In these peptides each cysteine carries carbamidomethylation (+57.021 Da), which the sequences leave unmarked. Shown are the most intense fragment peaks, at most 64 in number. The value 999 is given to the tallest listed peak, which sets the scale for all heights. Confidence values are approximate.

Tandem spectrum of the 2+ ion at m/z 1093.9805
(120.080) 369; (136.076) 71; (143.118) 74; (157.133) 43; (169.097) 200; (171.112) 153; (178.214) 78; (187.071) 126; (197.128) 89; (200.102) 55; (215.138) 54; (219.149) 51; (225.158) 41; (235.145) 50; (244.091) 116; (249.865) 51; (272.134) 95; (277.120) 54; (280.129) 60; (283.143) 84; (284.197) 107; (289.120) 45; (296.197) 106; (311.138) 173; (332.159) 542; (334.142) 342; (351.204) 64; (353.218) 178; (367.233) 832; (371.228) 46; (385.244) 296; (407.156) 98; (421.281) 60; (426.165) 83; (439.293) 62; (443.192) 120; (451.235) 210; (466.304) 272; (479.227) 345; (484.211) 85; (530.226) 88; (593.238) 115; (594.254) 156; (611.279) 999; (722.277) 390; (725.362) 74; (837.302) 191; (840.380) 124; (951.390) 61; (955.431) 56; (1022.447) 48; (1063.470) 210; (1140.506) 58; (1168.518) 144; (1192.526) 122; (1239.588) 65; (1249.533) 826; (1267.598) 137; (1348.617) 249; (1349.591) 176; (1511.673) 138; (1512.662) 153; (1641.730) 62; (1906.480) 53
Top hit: GEFVNEYVGELIDEEECR (almost certain, 99%)
PTMs: only the fixed ones
Matched intensity: 31%
Bond coverage: 10 of 17
Measured neutral mass: 2185.946 Da
Peak assignments: 593.238 -> y4; 722.277 -> y5; 837.302 -> y6; 1063.470 -> y8; 1192.526 -> y9; 1249.533 -> y10; 1348.617 -> y11; 1511.673 -> y12; 187.071 -> b2; 334.142 -> b3; 530.226 -> b5-NH3; 407.156 -> internal-NEY; 120.080 -> immonium F; 136.076 -> immonium Y

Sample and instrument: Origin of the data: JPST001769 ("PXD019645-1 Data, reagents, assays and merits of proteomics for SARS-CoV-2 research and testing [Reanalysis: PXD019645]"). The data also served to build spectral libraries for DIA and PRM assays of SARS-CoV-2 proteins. Cell line proteomes, likely fractionated for deep coverage and in part stable isotope labelled; LC-MS/MS on Orbitrap Fusion Lumos; reprocessed with MaxQuant. Proteins were subjected to digestion with trypsin. The peptides were measured on Orbitrap Fusion Lumos.